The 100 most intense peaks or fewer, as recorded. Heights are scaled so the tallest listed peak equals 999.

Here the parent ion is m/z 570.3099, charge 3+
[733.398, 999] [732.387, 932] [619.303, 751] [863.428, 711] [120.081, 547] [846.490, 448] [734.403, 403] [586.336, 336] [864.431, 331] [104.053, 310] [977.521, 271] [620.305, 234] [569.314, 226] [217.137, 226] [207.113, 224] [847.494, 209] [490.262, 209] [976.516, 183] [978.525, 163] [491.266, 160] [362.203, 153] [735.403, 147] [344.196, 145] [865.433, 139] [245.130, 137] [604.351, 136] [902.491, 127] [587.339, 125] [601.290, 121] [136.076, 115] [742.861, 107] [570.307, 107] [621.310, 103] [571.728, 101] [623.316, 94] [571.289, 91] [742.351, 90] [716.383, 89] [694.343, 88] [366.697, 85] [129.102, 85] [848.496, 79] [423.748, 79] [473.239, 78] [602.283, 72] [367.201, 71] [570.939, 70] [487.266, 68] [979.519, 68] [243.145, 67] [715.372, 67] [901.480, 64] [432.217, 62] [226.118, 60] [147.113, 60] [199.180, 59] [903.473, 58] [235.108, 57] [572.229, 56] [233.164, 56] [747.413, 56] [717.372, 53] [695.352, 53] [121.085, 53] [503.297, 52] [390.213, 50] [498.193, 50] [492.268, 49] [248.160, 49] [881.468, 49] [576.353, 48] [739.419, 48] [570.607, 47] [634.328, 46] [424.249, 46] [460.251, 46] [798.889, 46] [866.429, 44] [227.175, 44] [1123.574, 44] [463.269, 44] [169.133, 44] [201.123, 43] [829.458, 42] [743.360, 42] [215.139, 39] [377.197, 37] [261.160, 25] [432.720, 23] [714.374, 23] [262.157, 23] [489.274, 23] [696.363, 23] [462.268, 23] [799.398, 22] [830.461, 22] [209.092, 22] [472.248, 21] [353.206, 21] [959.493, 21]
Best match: NKPFVFLMIEQNTK
Chance of being right: 0.99
Chemical formula: C79H125N19O21S | Calculated monoisotopic mass: 1707.9018 Da | Error: +3.5 ppm | Intensity explained: 76% | Bonds covered: 11 of 13 | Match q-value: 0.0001 | Organism: Homo sapiens | Specificity: one end was not made by the enzyme | Residues the ladder does not order: N1-K2, P3-F4
Marked peaks:
* 104.053 = imm. M
* 120.081 = imm. F
* 121.085 = imm. F 13C
* 129.102 = y1-18
* 147.113 = y1
* 226.118 = b2-17
* 233.164 = internal FL-28
* 243.145 = b2
* 245.130 = internal PF
* 248.160 = y2
* 261.160 = internal FL
* 344.196 = y3-18
* 362.203 = y3
* 366.697 = y6^2
* 367.201 = y6^2 13C
* 423.748 = b7^2
* 424.249 = b7^2 13C
* 432.217 = y7^2
* 432.720 = y7^2 13C
* 472.248 = y4-18
* 473.239 = y4-17
* 487.266 = b4
* 490.262 = y4
* 491.266 = internal PFVF
* 492.268 = internal PFVF 13C
* 570.307 = p^3
* 586.336 = b5
* 587.339 = b5 13C
* 601.290 = y5-18
* 602.283 = y5-17
* 604.351 = internal PFVFL
* 619.303 = y5
* 620.305 = y5 13C
* 621.310 = y5 13C2
* 714.374 = y6-18
* 716.383 = b6-17
* 732.387 = y6
* 733.398 = b6
* 734.403 = b6 13C
* 735.403 = b6 13C2
* 829.458 = b7-17
* 830.461 = b7-17 13C
* 846.490 = b7
* 847.494 = b7 13C
* 848.496 = b7 13C2
* 863.428 = y7
* 864.431 = y7 13C
* 865.433 = y7 13C2
* 866.429 = y7 13C3
* 959.493 = y8-17
* 976.516 = y8
* 977.521 = b8
* 978.525 = b8 13C
* 1123.574 = y9

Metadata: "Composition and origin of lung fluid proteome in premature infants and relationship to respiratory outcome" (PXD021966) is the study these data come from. The origin of the sample is Homo sapiens. Sample conditions: material: tracheal aspirate; clinical group: intubated premature infant with lung injury. Digestion: trypsin. These are HCD spectra acquired on Q Exactive.